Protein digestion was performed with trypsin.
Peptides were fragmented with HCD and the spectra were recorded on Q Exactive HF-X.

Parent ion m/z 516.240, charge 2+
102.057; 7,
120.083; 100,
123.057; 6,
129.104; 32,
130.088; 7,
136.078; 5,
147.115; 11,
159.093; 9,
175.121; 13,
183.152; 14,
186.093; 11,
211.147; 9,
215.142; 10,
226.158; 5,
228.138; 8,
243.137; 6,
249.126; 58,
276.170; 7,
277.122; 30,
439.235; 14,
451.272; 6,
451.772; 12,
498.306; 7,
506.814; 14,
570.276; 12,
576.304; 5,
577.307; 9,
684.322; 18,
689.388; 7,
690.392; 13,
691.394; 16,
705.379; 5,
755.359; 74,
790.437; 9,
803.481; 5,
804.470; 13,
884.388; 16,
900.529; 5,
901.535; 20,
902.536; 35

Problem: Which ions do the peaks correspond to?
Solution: y1+ +R (175.121) | y2+ +T (276.170) | y3+ +Y (439.235) | y4+ +M (570.276) | y5+ +N (684.322) | y6+ +A (755.359) | b2+ +FE (277.122) | a2+ (249.126) | E immonium (102.057) | F immonium (120.083) | Y immonium (136.078)

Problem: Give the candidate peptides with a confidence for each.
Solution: FEANMYTR
Certainty: very strong

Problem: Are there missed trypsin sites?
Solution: The peptide contains none.

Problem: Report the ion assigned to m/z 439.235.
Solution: For m/z 439.235, the assignment is y3+: the last 3 residues (YTR), charge 1+.

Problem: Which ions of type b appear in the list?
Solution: b2.